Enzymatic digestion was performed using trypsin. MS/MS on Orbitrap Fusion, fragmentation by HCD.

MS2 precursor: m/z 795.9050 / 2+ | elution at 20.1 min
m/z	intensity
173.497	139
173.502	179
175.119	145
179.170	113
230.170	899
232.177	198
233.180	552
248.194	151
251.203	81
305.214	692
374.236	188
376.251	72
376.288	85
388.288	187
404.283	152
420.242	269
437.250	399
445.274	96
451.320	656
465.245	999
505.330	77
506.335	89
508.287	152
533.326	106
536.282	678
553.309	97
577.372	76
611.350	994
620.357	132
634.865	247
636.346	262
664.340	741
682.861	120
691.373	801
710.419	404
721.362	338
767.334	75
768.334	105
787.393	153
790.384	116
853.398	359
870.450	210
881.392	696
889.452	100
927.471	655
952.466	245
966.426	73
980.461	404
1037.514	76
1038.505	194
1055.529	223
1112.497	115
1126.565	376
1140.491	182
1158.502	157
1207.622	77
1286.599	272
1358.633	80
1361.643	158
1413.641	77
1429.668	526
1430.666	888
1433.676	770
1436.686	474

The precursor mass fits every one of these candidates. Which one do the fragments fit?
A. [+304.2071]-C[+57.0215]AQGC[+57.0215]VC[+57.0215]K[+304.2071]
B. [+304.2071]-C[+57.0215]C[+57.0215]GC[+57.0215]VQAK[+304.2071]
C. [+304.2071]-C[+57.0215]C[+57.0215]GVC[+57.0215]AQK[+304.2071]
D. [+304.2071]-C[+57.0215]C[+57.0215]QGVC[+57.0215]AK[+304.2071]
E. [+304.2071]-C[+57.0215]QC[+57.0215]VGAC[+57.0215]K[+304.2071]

(A)
Looking at matched b and y ions, we get 14 for A, 4 for B, 4 for C, 4 for D and 6 for E.

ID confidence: 0.99
What each peak is: tag ion = 305.21, a1+ = 437.25, y1+ = 451.32, b1+ = 465.25, a2+ = 508.29, b2+ = 536.28, y2+ = 611.35, a3+ = 636.35, b3+ = 664.34, y3+ = 710.42, b4+ = 721.36, precursor-NH3++ = 787.39, a5+ = 853.40, y4+ = 870.45, b5+ = 881.39, y5+ = 927.47, a6+ = 952.47, b6+ = 980.46, y6-NH3+ = 1038.51, y6+ = 1055.53, a7+ = 1112.50, y7+ = 1126.57, b7+ = 1140.49